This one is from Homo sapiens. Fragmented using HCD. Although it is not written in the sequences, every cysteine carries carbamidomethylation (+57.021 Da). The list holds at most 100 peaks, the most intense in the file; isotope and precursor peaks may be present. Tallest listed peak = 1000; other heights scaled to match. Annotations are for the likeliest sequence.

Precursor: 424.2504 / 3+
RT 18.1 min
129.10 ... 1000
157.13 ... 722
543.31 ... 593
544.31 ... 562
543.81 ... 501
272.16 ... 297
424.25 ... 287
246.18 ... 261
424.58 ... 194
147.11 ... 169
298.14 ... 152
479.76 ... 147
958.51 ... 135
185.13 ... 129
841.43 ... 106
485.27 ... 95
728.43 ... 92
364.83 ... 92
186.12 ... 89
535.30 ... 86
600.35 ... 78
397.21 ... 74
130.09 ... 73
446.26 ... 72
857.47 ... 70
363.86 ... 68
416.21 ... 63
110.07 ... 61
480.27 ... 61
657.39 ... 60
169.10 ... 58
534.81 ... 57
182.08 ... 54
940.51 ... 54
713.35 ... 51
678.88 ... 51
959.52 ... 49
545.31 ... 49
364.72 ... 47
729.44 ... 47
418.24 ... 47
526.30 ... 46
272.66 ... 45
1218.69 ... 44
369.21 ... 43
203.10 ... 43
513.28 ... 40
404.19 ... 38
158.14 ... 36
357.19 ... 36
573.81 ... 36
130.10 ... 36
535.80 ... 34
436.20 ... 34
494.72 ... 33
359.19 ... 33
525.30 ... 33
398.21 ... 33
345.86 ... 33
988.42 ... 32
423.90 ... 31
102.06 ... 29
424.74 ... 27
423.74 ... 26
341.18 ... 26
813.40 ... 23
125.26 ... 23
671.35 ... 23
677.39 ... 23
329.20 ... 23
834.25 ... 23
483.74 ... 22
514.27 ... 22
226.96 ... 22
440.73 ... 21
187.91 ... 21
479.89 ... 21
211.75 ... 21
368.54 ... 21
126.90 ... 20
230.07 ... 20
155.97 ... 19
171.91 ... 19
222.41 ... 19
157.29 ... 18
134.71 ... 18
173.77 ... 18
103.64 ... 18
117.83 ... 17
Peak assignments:
  147.11 y1
  246.18 y2
  446.26 y4
  857.47 y8
  958.51 y9
  479.76 y9++
  185.13 b2
  543.31 b5
  272.16 b5++
  728.43 b7
  364.72 b7++
  513.28 b10++
  129.10 y1-H2O
  130.09 y1-NH3
  940.51 y9-H2O
  534.81 y10-H2O++
  535.30 y10-NH3++
  525.30 b5-H2O
  157.13 a2
  418.24 parent-H2O+++
  424.25 parent+++
  169.10 int. PA
  186.12 int. GK
  298.14 int. PAE
  359.19 int. KTE
  397.21 int. PAEV
  416.21 int. KTEG
  102.06 imm E
  130.10 y1-H2O iso1
  158.14 a2 iso1
  272.66 b5++ iso1
  424.58 parent+++ iso1
  480.27 y9++ iso1
  535.80 y10-NH3++ iso1
  729.44 b7 iso1
  959.52 y9 iso1
ID: AIKTEGKPAEVK
ID confidence: 0.99
Mods: none
Formula: C56H99N15O18
Monoisotopic mass: 1269.7293 Da
Precursor error: +0.1 ppm
From protein: Microtubule-associated protein 4 (MAP4, P27816)
Protein positions: 836-847
Organism: Homo sapiens
Order taken from the database: A1-I2, G6-K7, A9-E10